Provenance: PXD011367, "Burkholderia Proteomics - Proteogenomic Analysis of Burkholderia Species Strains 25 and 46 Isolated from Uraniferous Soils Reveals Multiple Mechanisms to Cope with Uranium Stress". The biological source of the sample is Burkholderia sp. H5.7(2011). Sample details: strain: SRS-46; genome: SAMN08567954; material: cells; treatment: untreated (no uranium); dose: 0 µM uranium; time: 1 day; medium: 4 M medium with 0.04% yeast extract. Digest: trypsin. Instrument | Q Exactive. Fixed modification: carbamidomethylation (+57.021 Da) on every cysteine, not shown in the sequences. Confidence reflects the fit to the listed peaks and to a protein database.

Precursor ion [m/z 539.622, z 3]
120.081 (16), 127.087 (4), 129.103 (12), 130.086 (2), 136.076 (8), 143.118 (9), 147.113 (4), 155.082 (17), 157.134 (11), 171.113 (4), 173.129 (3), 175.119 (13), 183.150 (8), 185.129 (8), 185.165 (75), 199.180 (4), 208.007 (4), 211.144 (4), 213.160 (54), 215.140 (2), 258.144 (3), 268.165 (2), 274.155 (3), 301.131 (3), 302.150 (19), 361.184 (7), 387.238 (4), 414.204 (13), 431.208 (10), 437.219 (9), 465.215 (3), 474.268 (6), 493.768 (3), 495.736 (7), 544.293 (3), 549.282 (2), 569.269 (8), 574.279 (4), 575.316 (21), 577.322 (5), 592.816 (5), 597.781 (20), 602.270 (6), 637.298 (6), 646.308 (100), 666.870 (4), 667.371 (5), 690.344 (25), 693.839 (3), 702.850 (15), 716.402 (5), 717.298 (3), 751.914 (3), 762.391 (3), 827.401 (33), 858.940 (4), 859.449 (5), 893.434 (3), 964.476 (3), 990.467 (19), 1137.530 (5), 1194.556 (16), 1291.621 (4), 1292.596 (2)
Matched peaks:
m/z 120.081: imm. F
m/z 127.087: internal PG-CO
m/z 136.076: imm. Y
m/z 143.118: internal LG-CO
m/z 155.082: internal PG
m/z 171.113: internal LG
m/z 175.119: y1
m/z 183.150: internal LP-CO
m/z 185.165: a2
m/z 211.144: internal LP
m/z 213.160: b2
m/z 215.140: internal TL
m/z 268.165: internal LPG
m/z 301.131: internal YH
m/z 302.150: internal PGF
m/z 361.184: y3
m/z 414.204: y7++
m/z 431.208: y11+++
m/z 465.215: internal PGFY
m/z 474.268: y4
m/z 495.736: y8++
m/z 569.269: y9++
m/z 575.316: y5
m/z 597.781: y10++
m/z 602.270: internal PGFYH
m/z 637.298: y11-H2O++
m/z 646.308: y11++
m/z 690.344: y6
m/z 693.839: y12-H2O++
m/z 702.850: y12++
m/z 717.298: internal PGFYHD
m/z 827.401: y7
m/z 990.467: y8
m/z 1137.530: y9
m/z 1194.556: y10
Suggested sequence: IVLPGFYHDTLGER (0.99)
Modifications: none
Elemental formula: C75H113N19O21
Share of listed intensity explained: 81%
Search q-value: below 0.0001
Neutral mass: 1615.844 Da